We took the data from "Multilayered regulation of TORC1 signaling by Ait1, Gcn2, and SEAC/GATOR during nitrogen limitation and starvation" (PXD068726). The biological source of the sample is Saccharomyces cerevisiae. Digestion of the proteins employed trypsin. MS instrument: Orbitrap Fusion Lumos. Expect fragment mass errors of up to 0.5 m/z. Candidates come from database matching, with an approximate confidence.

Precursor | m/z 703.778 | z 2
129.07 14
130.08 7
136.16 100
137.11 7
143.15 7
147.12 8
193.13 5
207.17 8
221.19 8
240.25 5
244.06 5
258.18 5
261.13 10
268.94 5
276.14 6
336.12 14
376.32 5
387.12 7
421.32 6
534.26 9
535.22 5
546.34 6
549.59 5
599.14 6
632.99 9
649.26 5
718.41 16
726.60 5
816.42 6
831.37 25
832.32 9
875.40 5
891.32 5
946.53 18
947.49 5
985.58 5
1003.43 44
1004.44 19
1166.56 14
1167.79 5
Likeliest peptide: AAYGDIS[Phospho]DEEEK (high, 99%)
Monoisotopic mass: 1405.5286 Da | Matched intensity: 71% | Protein: ISWI chromatin-remodeling complex ATPase ISW1 (ISW1, P38144) | Position in protein: 840-851 | Species: Saccharomyces cerevisiae | Stretches of unproven order: Y3-I6
Annotation:
129.07	y1-18
136.16	imm. Y
143.15	b2
147.12	y1
258.18	y2-18
276.14	y2
387.12	y3-18
534.26	y4
632.99	y10^2
649.26	y5
718.41	y6-98
816.42	y6
831.37	y7-98
832.32	y7-98 M+1
946.53	y8-98
947.49	y8-98 M+1
1003.43	y9-98
1004.44	y9-98 M+1
1166.56	y10-98